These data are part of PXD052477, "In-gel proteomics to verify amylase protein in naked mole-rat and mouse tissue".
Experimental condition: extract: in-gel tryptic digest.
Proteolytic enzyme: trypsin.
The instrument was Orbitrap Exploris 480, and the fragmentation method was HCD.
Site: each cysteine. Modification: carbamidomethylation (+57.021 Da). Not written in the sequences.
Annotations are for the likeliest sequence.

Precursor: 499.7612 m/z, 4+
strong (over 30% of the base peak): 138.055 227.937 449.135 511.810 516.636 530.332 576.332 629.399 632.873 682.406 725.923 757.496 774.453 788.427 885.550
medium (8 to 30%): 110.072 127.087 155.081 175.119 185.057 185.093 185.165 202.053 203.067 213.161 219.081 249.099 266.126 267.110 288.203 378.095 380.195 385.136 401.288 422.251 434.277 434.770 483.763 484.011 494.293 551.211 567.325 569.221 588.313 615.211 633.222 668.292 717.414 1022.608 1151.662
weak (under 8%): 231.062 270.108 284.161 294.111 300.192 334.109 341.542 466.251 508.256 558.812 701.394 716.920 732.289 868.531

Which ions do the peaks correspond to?
175.119 (y1 +R) | 288.203 (y2 +L) | 401.288 (y3 +L) | 530.332 (y4 +E) | 629.399 (y5 +V) | 757.496 (y6 +K) | 885.550 (y7 +Q) | 1022.608 (y8 +H) | 511.810 (y8++) | 341.542 (y8+++) | 1151.662 (y9 +E) | 576.332 (y9++) | 632.873 (y10++ +L) | 422.251 (y10+++) | 682.406 (y11++ +V) | 725.923 (y12++ +S) | 774.453 (y13++ +P) | 516.636 (y13+++) | 219.081 (b2 +AM(+15.99)) | 334.109 (b3 +D) | 449.135 (b4 +D) | 633.222 (b6 +PS) | 732.289 (b7 +V) | 868.531 (y7-NH3) | 434.277 (y7-H2O++) | 434.770 (y7-NH3++) | 567.325 (y9-H2O++) | 716.920 (y12-H2O++) | 717.414 (y12-NH3++) | 155.081 (b2-CH4SO) | 270.108 (b3-CH4SO) | 385.136 (b4-CH4SO) | 569.221 (b6-CH4SO) | 615.211 (b6-H2O) | 668.292 (b7-CH4SO) | 483.763 (precursor-CH4SO++++) | 185.093 (internal PS) | 185.165 (internal VL-CO) | 203.067 (internal DD-CO) | 213.161 (internal VL) | 231.062 (internal DD) | 249.099 (internal EH-H2O) | 266.126 (internal HQ) | 267.110 (internal EH) | 284.161 (internal PSV) | 300.192 (internal SVL) | 378.095 (internal M(+15.99)DD) | 380.195 (internal LEH) | 508.256 (internal LEHQ) | 110.072 (immonium H) | 484.011 (precursor-CH4SO++++ isotope)

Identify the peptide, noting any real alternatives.
- AM(+15.99)DDPSVLEHQKVELLR (99%)

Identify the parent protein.
Carnitine O-acetyltransferase (Crat, A0AAX6PDB6, Heterocephalus glaber), residues 537 to 553.

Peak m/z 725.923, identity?
What appears at m/z 725.923 is y12++, namely the last 12 residues (SVLEHQKVELLR), charge 2+.

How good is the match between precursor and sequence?
The theoretical value, m/z 499.7597, yields a relative error of +3.1 ppm.

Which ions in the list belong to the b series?
b2, b3, b4, b6 and b7.